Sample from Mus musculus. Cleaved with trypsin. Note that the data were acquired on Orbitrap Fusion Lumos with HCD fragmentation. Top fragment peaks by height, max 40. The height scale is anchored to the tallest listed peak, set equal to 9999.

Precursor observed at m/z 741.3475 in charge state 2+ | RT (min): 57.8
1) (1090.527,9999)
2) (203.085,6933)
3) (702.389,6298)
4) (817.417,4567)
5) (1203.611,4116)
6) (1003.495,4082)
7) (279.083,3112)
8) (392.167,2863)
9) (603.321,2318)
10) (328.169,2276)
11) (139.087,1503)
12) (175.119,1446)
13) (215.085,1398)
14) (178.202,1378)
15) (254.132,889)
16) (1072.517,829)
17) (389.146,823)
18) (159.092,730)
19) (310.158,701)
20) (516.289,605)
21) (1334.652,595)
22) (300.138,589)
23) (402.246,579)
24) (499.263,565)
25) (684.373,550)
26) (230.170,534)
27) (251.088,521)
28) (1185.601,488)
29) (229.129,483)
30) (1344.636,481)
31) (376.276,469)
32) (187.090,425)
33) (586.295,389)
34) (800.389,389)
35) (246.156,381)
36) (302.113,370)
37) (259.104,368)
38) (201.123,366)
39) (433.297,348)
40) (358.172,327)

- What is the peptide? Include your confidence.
  M(ox)MLSWDVSNGVAR - 0.85; else MM(ox)LSWDVSNGVAR - 0.15

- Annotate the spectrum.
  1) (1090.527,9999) y10
2) (203.085,6933) ?
3) (702.389,6298) y7
4) (817.417,4567) y8
5) (1203.611,4116) y11
6) (1003.495,4082) y9
7) (279.083,3112) b2
8) (392.167,2863) b3
9) (603.321,2318) y6
10) (328.169,2276) b3-CH4SO
11) (139.087,1503) ?
12) (175.119,1446) y1
13) (215.085,1398) b2-CH4SO
14) (178.202,1378) ?
15) (254.132,889) ?
16) (1072.517,829) y10-H2O
17) (389.146,823) internal-SWD
18) (159.092,730) Imm-W
19) (310.158,701) ?
20) (516.289,605) y5
21) (1334.652,595) y12
22) (300.138,589) ?
23) (402.246,579) y4
24) (499.263,565) y5-NH3
25) (684.373,550) y7-H2O
26) (230.170,534) ?
27) (251.088,521) a2
28) (1185.601,488) y11-H2O
29) (229.129,483) y2-NH3
30) (1344.636,481) ?
31) (376.276,469) ?
32) (187.090,425) ?
33) (586.295,389) y6-NH3
34) (800.389,389) y8-NH3
35) (246.156,381) y2
36) (302.113,370) internal-WD
37) (259.104,368) internal-SNG
38) (201.123,366) internal-LS
39) (433.297,348) ?
40) (358.172,327) internal-VSNG

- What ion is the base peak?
  Ion y10 is the peak at m/z 1090.527: the last 10 residues (SWDVSNGVAR), charge 1+.

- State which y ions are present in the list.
  y1, y2, y4, y5, y6, y7, y8, y9, y10, y11 and y12.